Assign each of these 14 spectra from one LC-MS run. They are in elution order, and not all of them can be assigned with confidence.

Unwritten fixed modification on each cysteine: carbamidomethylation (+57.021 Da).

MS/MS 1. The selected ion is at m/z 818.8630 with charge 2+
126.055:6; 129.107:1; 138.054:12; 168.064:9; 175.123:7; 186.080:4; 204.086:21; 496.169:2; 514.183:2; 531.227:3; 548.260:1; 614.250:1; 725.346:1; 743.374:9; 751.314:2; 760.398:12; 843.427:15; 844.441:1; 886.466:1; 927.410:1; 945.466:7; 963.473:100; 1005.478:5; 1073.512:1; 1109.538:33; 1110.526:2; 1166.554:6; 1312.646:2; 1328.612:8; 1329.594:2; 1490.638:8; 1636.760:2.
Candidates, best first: no peptide assigned

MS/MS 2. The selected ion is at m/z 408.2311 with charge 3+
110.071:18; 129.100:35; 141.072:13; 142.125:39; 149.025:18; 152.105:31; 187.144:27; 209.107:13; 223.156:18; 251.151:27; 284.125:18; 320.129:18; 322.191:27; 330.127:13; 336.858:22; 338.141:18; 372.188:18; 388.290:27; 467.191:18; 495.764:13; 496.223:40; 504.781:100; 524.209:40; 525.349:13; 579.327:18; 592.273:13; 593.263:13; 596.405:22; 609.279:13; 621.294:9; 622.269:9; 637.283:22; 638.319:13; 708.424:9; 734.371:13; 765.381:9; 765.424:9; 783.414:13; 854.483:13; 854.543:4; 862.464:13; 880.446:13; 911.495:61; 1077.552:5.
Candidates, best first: {"LTPGEEAHLKK": 0.75}
Annotated peaks: {"504.78": "y9 2+", "911.50": "y8", "187.14": "a2", "388.29": "y3", "110.07": "immonium H", "284.13": "internal-PGE", "467.19": "internal-EEAH", "330.13": "internal-EEA", "495.76": "y9-H2O 2+", "525.35": "y4", "609.28": "b6-H2O", "854.48": "y7"}

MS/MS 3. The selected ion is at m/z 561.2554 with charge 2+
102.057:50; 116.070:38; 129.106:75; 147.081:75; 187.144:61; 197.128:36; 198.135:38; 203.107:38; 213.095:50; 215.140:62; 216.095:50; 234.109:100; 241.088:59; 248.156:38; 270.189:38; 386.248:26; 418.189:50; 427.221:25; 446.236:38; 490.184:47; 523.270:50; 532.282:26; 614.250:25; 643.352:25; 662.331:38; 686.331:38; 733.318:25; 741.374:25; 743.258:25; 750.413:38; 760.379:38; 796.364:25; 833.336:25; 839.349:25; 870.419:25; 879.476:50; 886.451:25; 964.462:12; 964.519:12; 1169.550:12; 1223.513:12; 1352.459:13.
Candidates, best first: {"TLTEGDSPSSQ": 0.65}
Annotated peaks: {"234.11": "y2", "215.14": "b2", "187.14": "a2", "102.06": "immonium E", "216.10": "y2-H2O", "418.19": "y4", "197.13": "b2-H2O", "427.22": "b4-H2O"}

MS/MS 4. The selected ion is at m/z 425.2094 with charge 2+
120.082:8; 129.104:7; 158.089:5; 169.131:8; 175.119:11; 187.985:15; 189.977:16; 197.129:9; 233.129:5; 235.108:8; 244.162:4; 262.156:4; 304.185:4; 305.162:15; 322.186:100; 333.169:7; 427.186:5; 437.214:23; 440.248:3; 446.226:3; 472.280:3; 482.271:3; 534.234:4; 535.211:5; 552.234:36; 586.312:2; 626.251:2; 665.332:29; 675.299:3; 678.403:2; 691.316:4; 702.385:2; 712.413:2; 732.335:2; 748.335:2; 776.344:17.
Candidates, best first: {"SLPDDFR": 0.55, "SPLDDFR": 0.10}
These differ by one swap of neighbours.
Annotated peaks for the first candidate: {"322.19": "y2", "552.23": "y4", "437.21": "y3", "305.16": "y2-NH3", "175.12": "y1", "120.08": "immonium F", "535.21": "y4-NH3", "534.23": "y4-H2O", "675.30": "b6"}

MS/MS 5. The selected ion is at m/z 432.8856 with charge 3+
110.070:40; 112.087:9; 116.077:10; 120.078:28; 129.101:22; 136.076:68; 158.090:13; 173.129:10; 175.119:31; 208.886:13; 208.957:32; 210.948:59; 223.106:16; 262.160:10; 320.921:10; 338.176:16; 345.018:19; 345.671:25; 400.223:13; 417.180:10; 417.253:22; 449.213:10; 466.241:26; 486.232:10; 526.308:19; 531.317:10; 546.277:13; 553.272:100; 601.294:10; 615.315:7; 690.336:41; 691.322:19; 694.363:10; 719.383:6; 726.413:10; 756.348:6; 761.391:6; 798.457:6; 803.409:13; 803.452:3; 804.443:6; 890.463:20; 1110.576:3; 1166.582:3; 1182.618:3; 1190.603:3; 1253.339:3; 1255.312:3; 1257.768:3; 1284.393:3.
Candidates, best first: {"GSYVSIHSSGFR": 0.85}
Elemental formula: C57H85N17O18; Error: +7.0 ppm; From protein: RNA helicase (DDX39B, G1U7I9)
Annotated peaks: {"553.27": "y5", "136.08": "immonium Y", "690.34": "y6", "110.07": "immonium H", "175.12": "y1", "120.08": "immonium F", "466.24": "y4", "345.67": "y6 2+", "890.46": "y8", "803.41": "y7", "158.09": "y1-NH3", "449.21": "y4-NH3", "112.09": "immonium R-NH3"}

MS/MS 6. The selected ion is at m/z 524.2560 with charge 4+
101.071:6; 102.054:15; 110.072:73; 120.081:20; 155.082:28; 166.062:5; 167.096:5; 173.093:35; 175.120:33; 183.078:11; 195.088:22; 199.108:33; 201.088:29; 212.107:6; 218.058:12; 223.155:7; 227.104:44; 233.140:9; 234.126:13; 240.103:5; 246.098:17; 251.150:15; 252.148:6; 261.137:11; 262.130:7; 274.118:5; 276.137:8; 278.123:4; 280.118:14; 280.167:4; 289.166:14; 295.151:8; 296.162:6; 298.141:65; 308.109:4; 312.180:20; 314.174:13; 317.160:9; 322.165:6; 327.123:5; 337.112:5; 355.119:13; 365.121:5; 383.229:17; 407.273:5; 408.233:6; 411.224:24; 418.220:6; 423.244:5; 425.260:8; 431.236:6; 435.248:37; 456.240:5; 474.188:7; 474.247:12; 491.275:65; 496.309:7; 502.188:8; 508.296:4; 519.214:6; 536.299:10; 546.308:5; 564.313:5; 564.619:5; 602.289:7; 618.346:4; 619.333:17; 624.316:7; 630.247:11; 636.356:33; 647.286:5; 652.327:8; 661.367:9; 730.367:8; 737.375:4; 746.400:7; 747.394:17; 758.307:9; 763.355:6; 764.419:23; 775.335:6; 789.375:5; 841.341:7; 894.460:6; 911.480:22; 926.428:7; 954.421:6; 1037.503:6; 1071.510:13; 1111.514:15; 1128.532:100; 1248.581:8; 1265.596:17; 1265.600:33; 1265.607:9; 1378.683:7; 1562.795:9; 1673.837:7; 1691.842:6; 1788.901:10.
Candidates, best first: no peptide assigned

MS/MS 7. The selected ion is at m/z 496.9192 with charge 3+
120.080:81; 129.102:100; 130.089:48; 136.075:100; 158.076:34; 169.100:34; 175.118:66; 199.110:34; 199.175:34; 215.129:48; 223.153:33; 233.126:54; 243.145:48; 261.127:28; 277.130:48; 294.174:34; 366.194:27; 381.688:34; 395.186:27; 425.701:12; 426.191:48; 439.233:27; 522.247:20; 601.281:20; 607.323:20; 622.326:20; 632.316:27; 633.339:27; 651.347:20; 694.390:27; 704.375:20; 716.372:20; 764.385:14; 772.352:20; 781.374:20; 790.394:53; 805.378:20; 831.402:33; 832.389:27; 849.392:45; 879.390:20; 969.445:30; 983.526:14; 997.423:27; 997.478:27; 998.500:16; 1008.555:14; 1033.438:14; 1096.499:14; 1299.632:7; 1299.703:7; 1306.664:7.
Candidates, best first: unidentified

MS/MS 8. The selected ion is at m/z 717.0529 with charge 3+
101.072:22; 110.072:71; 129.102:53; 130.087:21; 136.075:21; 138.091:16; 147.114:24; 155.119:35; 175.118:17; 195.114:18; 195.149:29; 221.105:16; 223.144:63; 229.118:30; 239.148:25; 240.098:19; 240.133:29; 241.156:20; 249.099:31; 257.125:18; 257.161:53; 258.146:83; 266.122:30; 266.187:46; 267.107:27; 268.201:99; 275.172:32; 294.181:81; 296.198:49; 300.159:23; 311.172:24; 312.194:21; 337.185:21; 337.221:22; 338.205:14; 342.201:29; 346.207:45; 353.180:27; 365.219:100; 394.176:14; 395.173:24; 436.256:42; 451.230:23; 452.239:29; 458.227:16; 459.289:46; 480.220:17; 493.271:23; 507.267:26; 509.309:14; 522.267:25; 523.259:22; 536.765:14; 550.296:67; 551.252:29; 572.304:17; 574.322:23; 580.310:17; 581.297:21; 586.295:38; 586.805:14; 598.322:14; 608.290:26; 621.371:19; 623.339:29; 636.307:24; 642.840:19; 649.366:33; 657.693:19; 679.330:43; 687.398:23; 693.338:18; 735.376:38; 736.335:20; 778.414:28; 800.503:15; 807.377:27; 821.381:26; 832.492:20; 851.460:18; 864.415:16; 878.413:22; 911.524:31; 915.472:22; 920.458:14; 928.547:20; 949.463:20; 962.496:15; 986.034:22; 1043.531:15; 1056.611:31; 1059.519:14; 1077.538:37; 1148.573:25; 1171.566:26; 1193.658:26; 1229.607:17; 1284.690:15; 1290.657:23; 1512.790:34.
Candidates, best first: unassigned

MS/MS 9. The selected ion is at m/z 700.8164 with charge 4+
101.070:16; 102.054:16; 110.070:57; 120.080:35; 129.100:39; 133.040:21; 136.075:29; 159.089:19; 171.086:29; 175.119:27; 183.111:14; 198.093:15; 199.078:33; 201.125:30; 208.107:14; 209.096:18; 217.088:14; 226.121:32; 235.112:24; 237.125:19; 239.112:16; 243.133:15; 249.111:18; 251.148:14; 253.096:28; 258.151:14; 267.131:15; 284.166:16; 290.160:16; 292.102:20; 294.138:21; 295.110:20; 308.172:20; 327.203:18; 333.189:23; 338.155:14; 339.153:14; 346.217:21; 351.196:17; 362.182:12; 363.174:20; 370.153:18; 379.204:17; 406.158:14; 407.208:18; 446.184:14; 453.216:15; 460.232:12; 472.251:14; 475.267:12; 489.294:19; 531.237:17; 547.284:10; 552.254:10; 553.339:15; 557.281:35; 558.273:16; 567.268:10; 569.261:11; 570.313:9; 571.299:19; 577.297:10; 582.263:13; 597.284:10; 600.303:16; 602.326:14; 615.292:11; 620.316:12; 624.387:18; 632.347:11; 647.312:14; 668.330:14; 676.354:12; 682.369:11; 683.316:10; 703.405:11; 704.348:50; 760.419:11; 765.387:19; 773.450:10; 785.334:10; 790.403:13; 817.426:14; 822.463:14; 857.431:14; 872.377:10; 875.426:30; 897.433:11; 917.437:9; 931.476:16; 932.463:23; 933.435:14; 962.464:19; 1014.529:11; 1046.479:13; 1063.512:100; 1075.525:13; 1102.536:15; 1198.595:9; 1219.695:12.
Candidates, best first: no peptide assigned

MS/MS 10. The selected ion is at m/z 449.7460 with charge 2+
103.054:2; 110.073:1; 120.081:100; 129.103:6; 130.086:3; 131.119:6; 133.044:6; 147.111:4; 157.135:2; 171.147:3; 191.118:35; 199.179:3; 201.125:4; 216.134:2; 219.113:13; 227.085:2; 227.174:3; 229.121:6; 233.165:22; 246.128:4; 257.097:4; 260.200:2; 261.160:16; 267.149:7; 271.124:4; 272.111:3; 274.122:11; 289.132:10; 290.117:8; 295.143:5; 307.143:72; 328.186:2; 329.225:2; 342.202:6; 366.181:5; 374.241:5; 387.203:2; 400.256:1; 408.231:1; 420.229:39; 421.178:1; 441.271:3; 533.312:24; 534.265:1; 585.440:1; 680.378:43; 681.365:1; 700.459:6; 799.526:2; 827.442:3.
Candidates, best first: {"IHDILCK": 0.50}
Annotated peaks: {"307.14": "y2", "420.23": "y3", "533.31": "y4", "289.13": "y2-H2O", "290.12": "y2-NH3", "133.04": "immonium C(cam)", "342.20": "internal-DIL", "129.10": "y1-H2O", "366.18": "b3", "147.11": "y1", "130.09": "y1-NH3", "387.20": "internal-ILC", "110.07": "immonium H"}

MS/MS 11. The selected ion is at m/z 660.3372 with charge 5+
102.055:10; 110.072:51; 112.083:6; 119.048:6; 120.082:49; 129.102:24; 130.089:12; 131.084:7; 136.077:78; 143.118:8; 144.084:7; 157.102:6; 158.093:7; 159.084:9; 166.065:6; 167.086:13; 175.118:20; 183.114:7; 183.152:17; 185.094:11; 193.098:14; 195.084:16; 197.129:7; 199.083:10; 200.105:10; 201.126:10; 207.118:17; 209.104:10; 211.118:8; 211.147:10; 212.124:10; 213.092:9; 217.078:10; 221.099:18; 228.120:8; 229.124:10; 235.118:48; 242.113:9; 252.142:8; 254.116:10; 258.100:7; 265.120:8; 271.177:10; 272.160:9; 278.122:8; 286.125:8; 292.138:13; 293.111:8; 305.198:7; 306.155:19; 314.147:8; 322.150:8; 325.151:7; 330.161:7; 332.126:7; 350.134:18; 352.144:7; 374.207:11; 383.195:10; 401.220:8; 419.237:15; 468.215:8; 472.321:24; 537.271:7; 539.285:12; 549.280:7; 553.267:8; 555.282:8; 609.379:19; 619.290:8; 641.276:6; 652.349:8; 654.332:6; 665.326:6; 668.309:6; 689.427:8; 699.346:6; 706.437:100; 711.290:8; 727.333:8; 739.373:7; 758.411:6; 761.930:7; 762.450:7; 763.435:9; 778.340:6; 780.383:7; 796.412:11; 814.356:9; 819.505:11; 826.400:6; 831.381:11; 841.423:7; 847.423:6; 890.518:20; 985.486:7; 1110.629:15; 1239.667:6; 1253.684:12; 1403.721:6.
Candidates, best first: no reliable match

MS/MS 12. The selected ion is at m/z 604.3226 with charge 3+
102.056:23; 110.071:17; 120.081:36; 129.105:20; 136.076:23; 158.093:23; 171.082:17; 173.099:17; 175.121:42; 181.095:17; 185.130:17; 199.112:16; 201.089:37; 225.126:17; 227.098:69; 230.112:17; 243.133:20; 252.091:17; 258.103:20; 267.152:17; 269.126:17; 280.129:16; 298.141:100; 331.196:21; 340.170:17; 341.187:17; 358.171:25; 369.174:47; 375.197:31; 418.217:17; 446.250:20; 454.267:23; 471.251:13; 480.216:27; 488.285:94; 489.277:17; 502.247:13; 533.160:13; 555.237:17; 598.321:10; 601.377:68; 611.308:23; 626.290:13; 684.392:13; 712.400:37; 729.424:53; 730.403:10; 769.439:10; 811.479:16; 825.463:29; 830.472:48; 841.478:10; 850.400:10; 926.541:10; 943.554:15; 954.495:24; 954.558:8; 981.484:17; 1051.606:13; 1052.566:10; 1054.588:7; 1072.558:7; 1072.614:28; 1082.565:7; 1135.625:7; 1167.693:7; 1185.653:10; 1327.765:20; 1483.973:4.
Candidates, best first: no reliable match

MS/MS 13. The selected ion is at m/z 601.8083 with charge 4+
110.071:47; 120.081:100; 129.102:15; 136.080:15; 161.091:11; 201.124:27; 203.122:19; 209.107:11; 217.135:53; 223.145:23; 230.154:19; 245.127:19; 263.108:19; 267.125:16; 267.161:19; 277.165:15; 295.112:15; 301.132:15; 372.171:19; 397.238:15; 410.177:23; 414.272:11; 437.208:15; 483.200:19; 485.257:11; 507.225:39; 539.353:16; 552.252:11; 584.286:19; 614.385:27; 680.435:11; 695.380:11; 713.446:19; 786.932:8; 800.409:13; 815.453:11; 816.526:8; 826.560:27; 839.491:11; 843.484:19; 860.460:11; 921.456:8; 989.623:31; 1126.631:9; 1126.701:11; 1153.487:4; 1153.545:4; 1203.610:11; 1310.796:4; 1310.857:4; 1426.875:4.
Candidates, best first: no peptide assigned

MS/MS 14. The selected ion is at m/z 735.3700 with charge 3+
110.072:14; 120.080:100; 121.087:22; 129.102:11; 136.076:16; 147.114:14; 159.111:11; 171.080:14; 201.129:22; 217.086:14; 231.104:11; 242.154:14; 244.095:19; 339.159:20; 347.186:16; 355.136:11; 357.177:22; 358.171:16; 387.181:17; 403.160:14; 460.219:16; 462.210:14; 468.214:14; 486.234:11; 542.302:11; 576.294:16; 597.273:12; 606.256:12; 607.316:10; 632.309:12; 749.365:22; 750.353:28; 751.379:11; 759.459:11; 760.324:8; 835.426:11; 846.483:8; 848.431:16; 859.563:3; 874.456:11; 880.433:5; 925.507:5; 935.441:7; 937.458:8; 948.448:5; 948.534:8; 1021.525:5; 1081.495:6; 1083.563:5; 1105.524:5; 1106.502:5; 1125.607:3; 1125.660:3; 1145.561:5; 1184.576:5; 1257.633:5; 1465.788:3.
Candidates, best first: not identified

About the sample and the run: Organism of origin: Oryctolagus cuniculus cuniculus. Pooled sperm membrane protein extracts resolved by 1D SDS-PAGE, 5 gel slices in-gel trypsin digested; nanoLC C18 30-min gradient on TripleTOF 5600, data-dependent acquisition for SWATH spectral library. Proteins were cut into peptides with trypsin. Data were collected on TripleTOF 5600.